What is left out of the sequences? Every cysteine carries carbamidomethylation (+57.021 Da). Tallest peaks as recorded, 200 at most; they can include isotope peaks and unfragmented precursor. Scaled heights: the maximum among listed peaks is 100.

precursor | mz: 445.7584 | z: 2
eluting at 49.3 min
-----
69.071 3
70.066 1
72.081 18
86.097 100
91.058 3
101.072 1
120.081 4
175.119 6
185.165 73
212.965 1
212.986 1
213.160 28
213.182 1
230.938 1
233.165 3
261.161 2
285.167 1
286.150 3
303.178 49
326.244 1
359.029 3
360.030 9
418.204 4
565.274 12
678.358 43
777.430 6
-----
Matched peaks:
72.081	imm. V
86.097	imm. L/I
101.072	imm. Q
120.081	imm. F
175.119	y1
185.165	a2
213.160	b2
233.165	int(LF-CO)
261.161	int(LF)
285.167	y2-H2O
286.150	y2-NH3
303.178	y2
326.244	b3
418.204	y3
565.274	y4
678.358	y5
777.430	y6
Rank 1: IVLFDQR
Match probability: 99%
Also possible: none in contention
PTMs: none | Mass error: +0.1 ppm | Matched intensity: 94% | Backbone bonds with an ion: 6 of 6 | Observed mass: 889.502 Da

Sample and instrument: Source organism: Microbacterium sp. Sample conditions: strain: HG3. Peptides were generated by digestion with trypsin. Data were collected on Q Exactive HF.